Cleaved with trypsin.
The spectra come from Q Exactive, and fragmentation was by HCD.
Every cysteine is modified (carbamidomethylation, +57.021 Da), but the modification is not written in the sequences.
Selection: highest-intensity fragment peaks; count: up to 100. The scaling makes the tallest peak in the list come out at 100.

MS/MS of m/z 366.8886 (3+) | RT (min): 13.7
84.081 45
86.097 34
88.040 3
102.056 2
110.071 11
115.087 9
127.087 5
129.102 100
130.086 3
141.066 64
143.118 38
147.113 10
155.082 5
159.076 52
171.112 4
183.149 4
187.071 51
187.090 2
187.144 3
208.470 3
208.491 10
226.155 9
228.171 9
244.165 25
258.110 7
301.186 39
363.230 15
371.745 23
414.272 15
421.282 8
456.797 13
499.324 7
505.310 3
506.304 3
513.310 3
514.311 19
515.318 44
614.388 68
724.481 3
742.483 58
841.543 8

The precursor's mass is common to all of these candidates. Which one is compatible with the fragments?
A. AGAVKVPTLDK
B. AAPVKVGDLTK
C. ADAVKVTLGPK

C - ADAVKVTLGPK. b and y ions matched to peaks: 2 for A, 2 for B and 14 for C.

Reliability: 0.99
Fragment ions: 129.102 -> y1-H2O | 614.388 -> y6 | 742.483 -> y7 | 159.076 -> a2 | 187.071 -> b2 | 84.081 -> imm(K-NH3) | 515.318 -> y5 | 301.186 -> y3 | 143.118 -> int(AV-CO) | 86.097 -> imm(L/I) | 244.165 -> y2 | 371.745 -> y7++ | 514.311 -> y10++ | 363.230 -> y7-NH3++ | 414.272 -> y4 | 456.797 -> y9++ | 147.113 -> y1 | 226.155 -> y2-H2O | 228.171 -> int(VK) | 841.543 -> y8 | 421.282 -> y8++ | 258.110 -> b3 | 127.087 -> int(GP-CO) | 155.082 -> int(GP) | 171.112 -> int(AV) | 88.040 -> imm(D) | 130.086 -> y1-NH3 | 505.310 -> y10-H2O++